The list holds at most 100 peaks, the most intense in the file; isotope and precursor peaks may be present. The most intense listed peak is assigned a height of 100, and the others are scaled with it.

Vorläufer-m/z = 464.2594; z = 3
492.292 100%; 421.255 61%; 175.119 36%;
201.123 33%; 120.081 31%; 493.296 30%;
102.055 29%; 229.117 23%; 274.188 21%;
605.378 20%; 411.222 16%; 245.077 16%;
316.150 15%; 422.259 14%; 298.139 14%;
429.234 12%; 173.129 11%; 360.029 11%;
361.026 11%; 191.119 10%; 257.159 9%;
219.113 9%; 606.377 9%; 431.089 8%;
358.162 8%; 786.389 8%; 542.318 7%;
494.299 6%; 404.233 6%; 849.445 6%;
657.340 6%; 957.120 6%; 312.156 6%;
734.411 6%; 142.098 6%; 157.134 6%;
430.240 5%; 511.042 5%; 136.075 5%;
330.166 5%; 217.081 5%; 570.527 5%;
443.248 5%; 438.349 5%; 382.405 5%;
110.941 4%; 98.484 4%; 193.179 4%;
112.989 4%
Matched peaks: y1 +R = 175.119, y2 +V = 274.188, y3 +F = 421.255, y4 +A = 492.292, y5 +L = 605.378, y7 +DE = 849.445, b2 +VE = 229.117, b3 +S = 316.150, b4 +L = 429.234, b5 +L = 542.318, b6 +D = 657.340, b7 +E = 786.389, y2-NH3 = 257.159, y3-NH3 = 404.233, b3-H2O = 298.139, b4-H2O = 411.222, a2 = 201.123, internal-AF-CO = 191.119, internal-ES = 217.081, internal-AF = 219.113, internal-DE = 245.077, internal-ESL-H2O = 312.156, internal-ESL = 330.166, internal-LDE = 358.162, internal-ESLL = 443.248, immonium E = 102.055, immonium F = 120.081, y3 isotope = 422.259, b4 isotope = 430.240, y4 isotope = 493.296, y4 2nd isotope = 494.299, y5 isotope = 606.377
Assignment: VESLLDELAFVR (99%)
Chemical formula: C63H103N15O20; Theoretical neutral mass: 1389.7504 Da; Error: +4.3 ppm; Explained intensity: 84%; Bonds covered: 10 of 11; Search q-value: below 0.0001; Protein: Alpha-internexin (Ina, P46660); Species: Mus musculus; Neutral mass: 1389.756 Da

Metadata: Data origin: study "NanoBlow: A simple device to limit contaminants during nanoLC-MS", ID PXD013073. Sample origin: Mus musculus. Whole mouse brain lysed in SDC, reduced/alkylated, trypsin digested, HLB-SPE cleanup; Easy-nLC 1000 with 7 cm C18-AQ column, 12 or 120 min gradients, Q Exactive positive mode, top-15 DDA HCD. The sample: material: brain tryptic digest; dose: 100 ng peptide injected. Protease: trypsin. Precursors were fragmented using HCD; instrument: Q Exactive.